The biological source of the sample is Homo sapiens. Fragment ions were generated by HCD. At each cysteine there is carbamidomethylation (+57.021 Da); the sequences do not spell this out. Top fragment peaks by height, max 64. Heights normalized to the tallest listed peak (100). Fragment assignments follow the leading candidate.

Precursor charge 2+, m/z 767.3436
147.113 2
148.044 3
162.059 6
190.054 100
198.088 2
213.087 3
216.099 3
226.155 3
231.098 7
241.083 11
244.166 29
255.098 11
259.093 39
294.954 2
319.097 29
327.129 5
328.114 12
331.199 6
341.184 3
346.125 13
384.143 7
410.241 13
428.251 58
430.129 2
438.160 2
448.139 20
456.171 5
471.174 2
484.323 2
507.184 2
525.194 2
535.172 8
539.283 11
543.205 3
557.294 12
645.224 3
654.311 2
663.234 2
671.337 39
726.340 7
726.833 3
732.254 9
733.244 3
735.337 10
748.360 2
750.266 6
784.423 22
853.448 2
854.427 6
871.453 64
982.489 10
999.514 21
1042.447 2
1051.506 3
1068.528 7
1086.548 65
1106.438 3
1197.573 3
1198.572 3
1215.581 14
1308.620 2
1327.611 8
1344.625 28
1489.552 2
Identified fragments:
  147.113 y1
  244.166 y2
  331.199 y3
  428.251 y4
  557.294 y5
  671.337 y6
  784.423 y7
  871.453 y8
  999.514 y9
  1086.548 y10
  1215.581 y11
  1344.625 y12
  190.054 b1
  319.097 b2
  448.139 b3
  535.172 b4
  663.234 b5
  750.266 b6
  1106.438 b9
  226.155 y2-H2O
  410.241 y4-H2O
  539.283 y5-H2O
  654.311 y6-NH3
  853.448 y8-H2O
  854.427 y8-NH3
  982.489 y9-NH3
  1068.528 y10-H2O
  1197.573 y11-H2O
  1198.572 y11-NH3
  1327.611 y12-NH3
  255.098 b2-CH4SO
  384.143 b3-CH4SO
  430.129 b3-H2O
  471.174 b4-CH4SO
  645.224 b5-H2O
  732.254 b6-H2O
  162.059 a1
  198.088 int(SQ-H2O)
  216.099 int(SQ)
  231.098 int(EE-CO)
  241.083 int(EE-H2O)
  259.093 int(EE)
  328.114 int(EES-H2O)
  346.125 int(EES)
Leading candidate: [+42.0106]-M[+15.9949]EESQSLNEPSPK - 0.99
Modifications: acetylation on the N-terminus and oxidation on M1
Calculated mass: 1532.6665 Da
Matched intensity: 92%
Bond coverage: 12 of 12
From protein: LON peptidase N-terminal domain and RING finger protein 1 (LONRF1, Q17RB8)
Protein's organism: Homo sapiens
Neutral mass: 1532.673 Da